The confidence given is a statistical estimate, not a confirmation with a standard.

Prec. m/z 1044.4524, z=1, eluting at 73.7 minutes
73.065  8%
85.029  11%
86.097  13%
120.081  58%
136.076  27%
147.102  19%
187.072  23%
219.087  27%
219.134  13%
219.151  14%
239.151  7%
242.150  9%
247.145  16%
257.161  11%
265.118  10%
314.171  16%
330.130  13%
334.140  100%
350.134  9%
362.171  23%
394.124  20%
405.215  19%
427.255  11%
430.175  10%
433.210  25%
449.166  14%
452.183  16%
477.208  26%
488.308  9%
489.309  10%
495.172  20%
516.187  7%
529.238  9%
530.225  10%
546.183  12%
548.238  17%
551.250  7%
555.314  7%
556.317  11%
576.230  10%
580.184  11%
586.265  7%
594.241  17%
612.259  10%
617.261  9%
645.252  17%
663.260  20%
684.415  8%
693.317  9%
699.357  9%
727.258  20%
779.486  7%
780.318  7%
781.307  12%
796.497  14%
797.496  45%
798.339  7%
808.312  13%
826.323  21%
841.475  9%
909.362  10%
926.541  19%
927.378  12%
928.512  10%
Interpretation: GEFVDDYTV [confident]
Formula: C47H65N9O18
Precursor error: +0.4 ppm
Share of listed intensity explained: 49%
Bond coverage: 7 of 8
From protein: 26S proteasome non-ATPase regulatory subunit 14 (PSMD14, O00487)
Position in protein: 59-67
Organism: Homo sapiens
Neutral mass: 1043.445 Da
Order not shown by the fragments: G1-E2
Marked peaks:
120.081 F immonium
136.076 Y immonium
187.072 b2
219.134 y2
330.130 internal VDD
334.140 b3
362.171 internal FVD
394.124 internal DDY
405.215 a4
433.210 b4
495.172 internal DDYT
530.225 b5-H2O
548.238 b5
594.241 y5-H2O
612.259 y5
645.252 b6-H2O
663.260 b6
693.317 y6-H2O
808.312 b7-H2O
826.323 b7
909.362 b8-H2O
927.378 b8

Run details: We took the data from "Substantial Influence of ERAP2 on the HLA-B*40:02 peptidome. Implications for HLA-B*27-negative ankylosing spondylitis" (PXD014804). Sample origin: Homo sapiens. The sample: strain: HMy2.C1R transfected with HLA-B*40:02; material: B lymphoblastoid cells; extract: HLA class I-bound peptides (W6/32 immunoaffinity, acid elution). No protease was used to prepare these peptides. Spectra from Q Exactive, fragmentation method HCD.